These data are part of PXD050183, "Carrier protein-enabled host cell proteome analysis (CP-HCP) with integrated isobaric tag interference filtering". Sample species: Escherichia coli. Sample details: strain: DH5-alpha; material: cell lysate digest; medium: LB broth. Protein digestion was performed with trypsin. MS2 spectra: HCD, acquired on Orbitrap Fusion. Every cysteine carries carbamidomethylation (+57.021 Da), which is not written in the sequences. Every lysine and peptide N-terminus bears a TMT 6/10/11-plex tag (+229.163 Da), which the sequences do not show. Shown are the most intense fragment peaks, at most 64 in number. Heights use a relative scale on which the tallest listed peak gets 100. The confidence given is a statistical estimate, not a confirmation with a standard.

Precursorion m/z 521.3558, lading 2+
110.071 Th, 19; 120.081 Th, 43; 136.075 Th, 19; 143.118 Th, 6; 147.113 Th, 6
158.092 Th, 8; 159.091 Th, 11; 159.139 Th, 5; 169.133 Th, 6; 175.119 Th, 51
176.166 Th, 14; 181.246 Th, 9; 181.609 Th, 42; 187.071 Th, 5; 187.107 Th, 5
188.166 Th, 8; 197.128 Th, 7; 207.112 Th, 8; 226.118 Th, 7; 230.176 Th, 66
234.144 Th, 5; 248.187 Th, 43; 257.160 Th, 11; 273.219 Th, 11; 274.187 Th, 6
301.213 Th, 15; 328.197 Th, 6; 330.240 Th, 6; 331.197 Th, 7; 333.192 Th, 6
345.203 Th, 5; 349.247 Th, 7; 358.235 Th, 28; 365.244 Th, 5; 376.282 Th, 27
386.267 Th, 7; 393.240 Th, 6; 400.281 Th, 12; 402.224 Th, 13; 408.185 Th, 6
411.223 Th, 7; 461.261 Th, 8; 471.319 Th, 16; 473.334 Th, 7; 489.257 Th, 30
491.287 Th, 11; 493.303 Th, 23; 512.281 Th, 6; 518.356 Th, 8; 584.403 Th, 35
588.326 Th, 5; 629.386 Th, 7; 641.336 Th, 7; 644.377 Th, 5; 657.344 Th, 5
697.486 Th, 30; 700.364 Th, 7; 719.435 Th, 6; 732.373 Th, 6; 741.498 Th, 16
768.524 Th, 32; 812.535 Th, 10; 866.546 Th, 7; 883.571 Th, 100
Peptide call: AVALLAVR
Estimated confidence: 99%
Modifications: only the fixed ones
Error: +5.9 ppm
Explained intensity: 26%
Backbone bonds with an ion: 7 of 7
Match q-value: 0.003
Protein: Copper-exporting P-type ATPase (copA, Q8XD24)
Position in protein: 641-648
Observed mass: 1040.697 Da
Residues the ladder does not order: none
Interpreted peaks:
- y1-NH3, 158.092
- y1, 175.119
- y2-NH3, 257.160
- a1, 273.219
- y2, 274.187
- b1, 301.213
- y3-NH3, 328.197
- b2, 400.281
- b3, 471.319
- b4, 584.403
- b5, 697.486
- y7, 741.498
- b6, 768.524